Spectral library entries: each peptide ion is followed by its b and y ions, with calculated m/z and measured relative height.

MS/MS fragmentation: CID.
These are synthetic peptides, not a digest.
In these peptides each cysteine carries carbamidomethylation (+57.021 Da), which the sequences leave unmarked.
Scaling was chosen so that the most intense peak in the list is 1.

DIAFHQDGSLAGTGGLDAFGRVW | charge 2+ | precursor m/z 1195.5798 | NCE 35
{"mz": 735.3937, "int": 1.00} <y6+>
{"mz": 1235.6167, "int": 0.82} <y12+>
{"mz": 1563.7914, "int": 0.81} <y16+>
{"mz": 1306.6538, "int": 0.56} <y13+>
{"mz": 827.3682, "int": 0.50} <b7+>
{"mz": 1155.5430, "int": 0.43} <b11+>
{"mz": 1655.7660, "int": 0.41} <b17+>
{"mz": 972.4716, "int": 0.41} <y19++>
{"mz": 1077.5476, "int": 0.39} <y10+>
{"mz": 1678.8184, "int": 0.33} <y17+>
{"mz": 1084.5059, "int": 0.33} <b10+>
{"mz": 1138.0664, "int": 0.26} <y22++>
{"mz": 1044.0007, "int": 0.25} <b21++>
{"mz": 1806.8770, "int": 0.23} <y18+>
{"mz": 828.3867, "int": 0.23} <b17++>
{"mz": 712.3413, "int": 0.22} <b6+>
{"mz": 850.4206, "int": 0.21} <y7+>
{"mz": 1419.7379, "int": 0.21} <y14+>
{"mz": 584.2827, "int": 0.18} <b5+>
{"mz": 1178.5953, "int": 0.18} <y11+>
{"mz": 963.5047, "int": 0.18} <y8+>
{"mz": 517.2881, "int": 0.16} <y4+>
{"mz": 1020.5261, "int": 0.14} <y9+>
{"mz": 664.3566, "int": 0.14} <y5+>
{"mz": 1540.7390, "int": 0.13} <b16+>
{"mz": 971.4218, "int": 0.12} <b9+>
{"mz": 1506.7699, "int": 0.10} <y15+>
{"mz": 1313.6121, "int": 0.10} <b13+>
{"mz": 1873.8715, "int": 0.09} <b19+>
{"mz": 1943.9358, "int": 0.09} <y19+>
{"mz": 1212.5643, "int": 0.09} <b12+>
{"mz": 884.3897, "int": 0.08} <b8+>
{"mz": 1726.8031, "int": 0.07} <b18+>
{"mz": 1427.6550, "int": 0.07} <b15+>
{"mz": 1370.6335, "int": 0.05} <b14+>
{"mz": 460.2667, "int": 0.03} <y3+>
{"mz": 937.4394, "int": 0.02} <b19++>
{"mz": 1930.8929, "int": 0.02} <b20+>
{"mz": 903.9421, "int": 0.02} <y18++>
{"mz": 714.3311, "int": 0.01} <b15++>
{"mz": 447.2238, "int": 0.01} <b4+>
{"mz": 710.3726, "int": 0.01} <y14++>
{"mz": 618.3120, "int": 0.01} <y12++>
{"mz": 685.8204, "int": 0.01} <b14++>
{"mz": 657.3097, "int": 0.01} <b13++>
{"mz": 782.3994, "int": 0.01} <y16++>
{"mz": 770.8732, "int": 0.01} <b16++>
{"mz": 606.7858, "int": 0.01} <b12++>
{"mz": 578.2751, "int": 0.01} <b11++>

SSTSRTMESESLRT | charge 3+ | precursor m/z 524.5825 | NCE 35
{"mz": 699.3381, "int": 1.00} <y12++>
{"mz": 476.2827, "int": 0.44} <y4+>
{"mz": 726.8410, "int": 0.36} <b13++>
{"mz": 648.7905, "int": 0.27} <b12++>
{"mz": 648.8143, "int": 0.27} <y11++>
{"mz": 692.3574, "int": 0.23} <y6+>
{"mz": 605.2982, "int": 0.18} <y10++>
{"mz": 605.3253, "int": 0.18} <y5+>
{"mz": 548.7324, "int": 0.15} <b10++>
{"mz": 440.6951, "int": 0.13} <b8++>
{"mz": 389.2507, "int": 0.11} <y3+>
{"mz": 592.2484, "int": 0.11} <b11++>
{"mz": 821.4000, "int": 0.09} <y7+>
{"mz": 346.6823, "int": 0.09} <y6++>
{"mz": 484.2111, "int": 0.07} <b9++>
{"mz": 880.3829, "int": 0.07} <b8+>
{"mz": 276.1190, "int": 0.07} <b3+>
{"mz": 276.1666, "int": 0.07} <y2+>
{"mz": 751.3403, "int": 0.05} <b7+>
{"mz": 175.0713, "int": 0.05} <b2+>
{"mz": 742.8541, "int": 0.05} <y13++>
{"mz": 376.1738, "int": 0.04} <b7++>
{"mz": 411.2036, "int": 0.04} <y7++>
{"mz": 620.2998, "int": 0.02} <b6+>
{"mz": 967.4149, "int": 0.01} <b9+>
{"mz": 363.1510, "int": 0.01} <b4+>
{"mz": 303.1663, "int": 0.01} <y5++>
{"mz": 519.2521, "int": 0.01} <b5+>
{"mz": 310.6536, "int": 0.01} <b6++>
{"mz": 238.6450, "int": 0.01} <y4++>
{"mz": 952.4404, "int": 0.01} <y8+>
{"mz": 260.1297, "int": 0.01} <b5++>
{"mz": 1096.4575, "int": 0.01} <b10+>
{"mz": 195.1290, "int": 0.01} <y3++>
{"mz": 1053.4882, "int": 0.01} <y9+>
{"mz": 527.2477, "int": 0.01} <y9++>
{"mz": 1183.4895, "int": 0.01} <b11+>

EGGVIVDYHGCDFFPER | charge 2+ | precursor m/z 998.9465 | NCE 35
{"mz": 1027.4302, "int": 1.00} <y8+>
{"mz": 1027.4844, "int": 1.00} <b10+>
{"mz": 1327.5525, "int": 0.90} <y10+>
{"mz": 695.3511, "int": 0.87} <y5+>
{"mz": 1164.4891, "int": 0.72} <y9+>
{"mz": 1442.5793, "int": 0.66} <y11+>
{"mz": 970.4088, "int": 0.57} <y7+>
{"mz": 970.4629, "int": 0.57} <b9+>
{"mz": 827.8696, "int": 0.42} <y13++>
{"mz": 401.2143, "int": 0.41} <y3+>
{"mz": 1302.5419, "int": 0.40} <b12+>
{"mz": 1596.6787, "int": 0.35} <b14+>
{"mz": 1541.6478, "int": 0.33} <y12+>
{"mz": 771.3275, "int": 0.28} <y12++>
{"mz": 934.4252, "int": 0.26} <y16++>
{"mz": 905.9145, "int": 0.23} <y15++>
{"mz": 548.2827, "int": 0.21} <y4+>
{"mz": 664.2798, "int": 0.20} <y10++>
{"mz": 721.7933, "int": 0.14} <y11++>
{"mz": 1449.6104, "int": 0.14} <b13+>
{"mz": 810.3781, "int": 0.13} <y6+>
{"mz": 670.3406, "int": 0.12} <b7+>
{"mz": 1822.7742, "int": 0.09} <b16+>
{"mz": 582.7482, "int": 0.08} <y9++>
{"mz": 456.2453, "int": 0.08} <b5+>
{"mz": 833.4039, "int": 0.08} <b8+>
{"mz": 1654.7318, "int": 0.07} <y13+>
{"mz": 1187.5150, "int": 0.07} <b11+>
{"mz": 877.4037, "int": 0.06} <y14++>
{"mz": 343.1612, "int": 0.05} <b4+>
{"mz": 555.3137, "int": 0.04} <b6+>
{"mz": 847.3694, "int": 0.02} <b15++>
{"mz": 911.8907, "int": 0.01} <b16++>
{"mz": 798.8430, "int": 0.01} <b14++>
{"mz": 304.1616, "int": 0.01} <y2+>
{"mz": 1693.7316, "int": 0.01} <b15+>
{"mz": 594.2611, "int": 0.01} <b11++>

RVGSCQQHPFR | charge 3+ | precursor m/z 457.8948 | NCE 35
{"mz": 419.2401, "int": 1.00} <y3+>
{"mz": 556.2991, "int": 0.35} <y4+>
{"mz": 816.3781, "int": 0.25} <b7+>
{"mz": 477.2221, "int": 0.17} <b8++>
{"mz": 400.2303, "int": 0.15} <b4+>
{"mz": 688.3195, "int": 0.14} <b6+>
{"mz": 560.2609, "int": 0.14} <b5+>
{"mz": 278.6532, "int": 0.10} <y4++>
{"mz": 608.2880, "int": 0.10} <y10++>
{"mz": 684.3576, "int": 0.09} <y5+>
{"mz": 175.1190, "int": 0.09} <y1+>
{"mz": 599.2827, "int": 0.06} <b10++>
{"mz": 344.6634, "int": 0.05} <b6++>
{"mz": 322.1874, "int": 0.04} <y2+>
{"mz": 408.6927, "int": 0.04} <b7++>
{"mz": 558.7538, "int": 0.04} <y9++>
{"mz": 280.6341, "int": 0.04} <b5++>
{"mz": 486.7271, "int": 0.03} <y7++>
{"mz": 313.1983, "int": 0.03} <b3+>
{"mz": 210.1237, "int": 0.03} <y3++>
{"mz": 256.1768, "int": 0.02} <b2+>
{"mz": 525.7485, "int": 0.02} <b9++>
{"mz": 953.4370, "int": 0.02} <b8+>
{"mz": 530.2431, "int": 0.02} <y8++>
{"mz": 812.4162, "int": 0.02} <y6+>
{"mz": 157.1028, "int": 0.01} <b3++>
{"mz": 406.7117, "int": 0.01} <y6++>
{"mz": 1059.4789, "int": 0.01} <y8+>
{"mz": 1116.5004, "int": 0.01} <y9+>
{"mz": 972.4468, "int": 0.01} <y7+>
{"mz": 1197.5582, "int": 0.01} <b10+>

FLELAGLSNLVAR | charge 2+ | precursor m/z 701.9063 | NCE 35
{"mz": 829.4890, "int": 1.00} <y8+>
{"mz": 659.3835, "int": 0.64} <y6+>
{"mz": 900.5261, "int": 0.40} <y9+>
{"mz": 574.3235, "int": 0.33} <b5+>
{"mz": 744.4291, "int": 0.32} <b7+>
{"mz": 572.3515, "int": 0.30} <y5+>
{"mz": 1157.6565, "int": 0.17} <b11+>
{"mz": 772.4676, "int": 0.17} <y7+>
{"mz": 1013.6102, "int": 0.16} <y10+>
{"mz": 831.4611, "int": 0.14} <b8+>
{"mz": 246.1561, "int": 0.14} <y2+>
{"mz": 390.2024, "int": 0.13} <b3+>
{"mz": 503.2864, "int": 0.12} <b4+>
{"mz": 345.2245, "int": 0.12} <y3+>
{"mz": 631.3450, "int": 0.12} <b6+>
{"mz": 1058.5880, "int": 0.11} <b10+>
{"mz": 1142.6528, "int": 0.10} <y11+>
{"mz": 458.3085, "int": 0.09} <y4+>
{"mz": 261.1598, "int": 0.09} <b2+>
{"mz": 1228.6936, "int": 0.08} <b12+>
{"mz": 571.8300, "int": 0.05} <y11++>
{"mz": 945.5040, "int": 0.03} <b9+>
{"mz": 628.3721, "int": 0.02} <y12++>
{"mz": 415.2481, "int": 0.01} <y8++>
{"mz": 507.3087, "int": 0.01} <y10++>
{"mz": 450.7667, "int": 0.01} <y9++>
{"mz": 1255.7368, "int": 0.01} <y12+>
{"mz": 386.7374, "int": 0.01} <y7++>
{"mz": 330.1954, "int": 0.01} <y6++>

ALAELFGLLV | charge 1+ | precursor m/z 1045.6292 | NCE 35
{"mz": 928.5502, "int": 1.00} <b9+>
{"mz": 815.4662, "int": 0.66} <b8+>
{"mz": 702.3821, "int": 0.11} <b7+>
{"mz": 645.3607, "int": 0.06} <b6+>
{"mz": 548.3442, "int": 0.03} <y5+>
{"mz": 661.4283, "int": 0.02} <y6+>
{"mz": 498.2922, "int": 0.02} <b5+>
{"mz": 790.4709, "int": 0.02} <y7+>
{"mz": 861.5081, "int": 0.02} <y8+>
{"mz": 385.2082, "int": 0.01} <b4+>
{"mz": 344.2544, "int": 0.01} <y3+>
{"mz": 401.2758, "int": 0.01} <y4+>